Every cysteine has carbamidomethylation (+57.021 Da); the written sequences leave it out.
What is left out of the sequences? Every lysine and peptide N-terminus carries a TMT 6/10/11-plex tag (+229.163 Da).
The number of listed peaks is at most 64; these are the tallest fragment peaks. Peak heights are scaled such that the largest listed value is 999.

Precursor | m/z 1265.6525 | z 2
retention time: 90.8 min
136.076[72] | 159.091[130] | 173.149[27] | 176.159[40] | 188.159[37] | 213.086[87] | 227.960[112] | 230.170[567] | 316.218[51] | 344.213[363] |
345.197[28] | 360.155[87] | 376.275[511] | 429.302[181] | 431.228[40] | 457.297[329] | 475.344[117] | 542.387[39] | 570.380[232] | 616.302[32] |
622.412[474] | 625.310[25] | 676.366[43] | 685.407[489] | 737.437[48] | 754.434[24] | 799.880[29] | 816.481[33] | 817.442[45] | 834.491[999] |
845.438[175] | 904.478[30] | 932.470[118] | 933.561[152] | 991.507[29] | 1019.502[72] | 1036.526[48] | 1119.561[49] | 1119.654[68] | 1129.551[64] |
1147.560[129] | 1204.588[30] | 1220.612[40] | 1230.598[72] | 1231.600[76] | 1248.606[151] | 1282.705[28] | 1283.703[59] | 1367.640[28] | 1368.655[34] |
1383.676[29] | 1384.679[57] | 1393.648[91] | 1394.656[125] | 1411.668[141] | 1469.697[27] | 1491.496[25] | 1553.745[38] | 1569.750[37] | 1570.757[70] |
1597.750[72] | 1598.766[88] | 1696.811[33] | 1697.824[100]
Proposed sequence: NLLDCSSQTYWVPDFVK
Estimated probability: 99%
Calculated mass: 2529.2979 Da
Mass error: -3.0 ppm
Explained intensity: 87%
Bonds covered: 16 of 16
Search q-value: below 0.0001
Protein match: Isoleucine--tRNA ligase, cytoplasmic (IleRS, Q8MSW0)
Protein positions: 434-450
Organism: Drosophila melanogaster
Residues whose order the peaks leave open: none
Interpreted peaks: imm Y = 136.076, imm W = 159.091, int(PD) = 213.086, intact tag = 230.170, a1 = 316.218, b1 = 344.213, int(PDF) = 360.155, y1 = 376.275, a2 = 429.302, b2 = 457.297, y2 = 475.344, a3 = 542.387, b3 = 570.380, y3 = 622.412, b4 = 685.407, y4 = 737.437, y5-H2O = 816.481, a5 = 817.442, y5 = 834.491, b5 = 845.438, a6 = 904.478, b6 = 932.470, y6 = 933.561, a7 = 991.507, b7 = 1019.502, a8 = 1119.561, b8-H2O = 1129.551, b8 = 1147.560, a9 = 1220.612, b9-H2O = 1230.598, b9-H2O isotope = 1231.600, b9 = 1248.606, y8 = 1282.705, a10 = 1383.676, b10-H2O = 1393.648, b10-NH3 = 1394.656, b10 = 1411.668, a11 = 1569.750, b11 = 1597.750, b11 isotope = 1598.766, b12 = 1696.811

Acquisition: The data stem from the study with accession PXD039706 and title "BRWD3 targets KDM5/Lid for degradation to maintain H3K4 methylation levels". Sample organism: Drosophila melanogaster. The sample: material: embryos; time: 18-24 h after egg laying; extract: anti-HA immunoprecipitation; mixed conditions: BRWD3-HA IP and Oregon-R control IP, 3 replicates each. The protease here was trypsin. Peptides were fragmented with HCD and the spectra were recorded on Orbitrap Fusion.